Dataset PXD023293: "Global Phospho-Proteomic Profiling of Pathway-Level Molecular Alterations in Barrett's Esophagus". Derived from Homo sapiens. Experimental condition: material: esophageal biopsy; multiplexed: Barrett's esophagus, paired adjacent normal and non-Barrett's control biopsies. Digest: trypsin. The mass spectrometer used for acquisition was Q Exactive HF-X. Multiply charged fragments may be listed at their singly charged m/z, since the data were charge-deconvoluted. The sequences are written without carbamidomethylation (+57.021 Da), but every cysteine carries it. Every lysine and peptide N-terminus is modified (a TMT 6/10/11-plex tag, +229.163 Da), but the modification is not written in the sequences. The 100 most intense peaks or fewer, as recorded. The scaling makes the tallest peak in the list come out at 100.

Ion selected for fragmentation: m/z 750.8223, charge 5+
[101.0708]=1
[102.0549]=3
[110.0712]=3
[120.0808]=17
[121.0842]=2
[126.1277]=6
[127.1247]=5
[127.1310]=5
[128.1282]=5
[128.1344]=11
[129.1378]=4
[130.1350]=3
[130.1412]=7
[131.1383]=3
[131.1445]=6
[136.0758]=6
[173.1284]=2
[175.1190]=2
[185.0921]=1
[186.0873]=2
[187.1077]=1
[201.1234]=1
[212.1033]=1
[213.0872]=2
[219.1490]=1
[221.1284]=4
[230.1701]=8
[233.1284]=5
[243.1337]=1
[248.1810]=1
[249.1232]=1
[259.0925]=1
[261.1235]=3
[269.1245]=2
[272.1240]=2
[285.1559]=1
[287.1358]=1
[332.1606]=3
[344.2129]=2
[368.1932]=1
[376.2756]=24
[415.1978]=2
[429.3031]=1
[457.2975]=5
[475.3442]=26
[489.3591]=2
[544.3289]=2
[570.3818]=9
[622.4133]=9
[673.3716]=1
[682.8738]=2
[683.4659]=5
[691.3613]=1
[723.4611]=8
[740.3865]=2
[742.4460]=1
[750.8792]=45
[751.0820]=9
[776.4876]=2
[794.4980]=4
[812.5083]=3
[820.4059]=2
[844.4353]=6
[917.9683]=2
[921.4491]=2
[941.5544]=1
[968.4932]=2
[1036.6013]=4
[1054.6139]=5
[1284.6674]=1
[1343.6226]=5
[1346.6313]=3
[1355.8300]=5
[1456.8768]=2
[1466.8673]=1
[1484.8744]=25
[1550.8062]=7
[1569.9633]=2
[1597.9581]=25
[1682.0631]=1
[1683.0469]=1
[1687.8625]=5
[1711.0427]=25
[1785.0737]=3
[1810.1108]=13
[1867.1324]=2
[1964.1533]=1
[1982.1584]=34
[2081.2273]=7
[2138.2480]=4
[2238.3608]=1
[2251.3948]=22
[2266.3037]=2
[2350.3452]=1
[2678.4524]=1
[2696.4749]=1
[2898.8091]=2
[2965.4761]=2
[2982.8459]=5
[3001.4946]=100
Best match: NIILEEGKEILVGDVGQTVDDPYATFVK, probability 99%
Modifications: only the fixed ones; Formula: C162[13C]12H280N35[15N]3O52; Mass error: +0.1 ppm; Explained intensity: 61%; Bonds covered: 23 of 27; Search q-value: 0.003; Protein match: Cofilin-1 (CFL1, P23528); Protein's organism: Homo sapiens; Residues whose order the peaks leave open: G7-K8, T18-V19, P22-Y23
What each peak is: 376.28 [y1]; 475.34 [y2]; 622.41 [y3]; 723.46 [y4]; 794.50 [y5]; 1054.61 [y7]; 1284.67 [y9]; 344.21 [b1]; 457.30 [b2]; 570.38 [b3]; 683.47 [b4]; 812.51 [b5]; 941.55 [b6]; 1355.83 [b8]; 1484.87 [b9]; 1597.96 [b10]; 1711.04 [b11]; 1810.11 [b12]; 1867.13 [b13]; 1982.16 [b14]; 2081.23 [b15]; 2138.25 [b16]; 2266.30 [b17]; 2696.47 [b21]; 776.49 [y5-H2O]; 1036.60 [y7-H2O]; 1466.87 [b9-H2O]; 1964.15 [b14-H2O]; 2350.35 [b18-NH3]; 2678.45 [b21-H2O]; 429.30 [a2]; 1456.88 [a9]; 1569.96 [a10]; 1683.05 [a11]; 173.13 [int(TV-CO)]; 185.09 [int(DP-CO)]; 186.09 [int(GQ)]; 201.12 [int(TV)]; 213.09 [int(DP)]; 221.13 [int(TF-CO)]; 233.13 [int(PY-CO)]; 243.13 [int(LE)]; 249.12 [int(TF)]; 259.09 [int(EE)]; 261.12 [int(PY)]; 269.12 [int(GQT-H2O)]; 272.12 [int(VGD)]; 285.16 [int(VGQ)]; 287.14 [int(GQT)]; 332.16 [int(PYA)]; 544.33 [int(EGK)]; 673.37 [int(EEGK)]; 101.07 [Q immonium]; 102.05 [E immonium]; 120.08 [F immonium]; 136.08 [Y immonium]; 230.17 [cleaved tag]; 126.13 [tag reporter]; 127.12 [tag reporter]; 127.13 [tag reporter]; 128.13 [tag reporter]; 128.13 [tag reporter]; 129.14 [tag reporter]; 130.14 [tag reporter]; 130.14 [tag reporter]; 131.14 [tag reporter]; 131.14 [tag reporter]; 121.08 [F immonium M+1]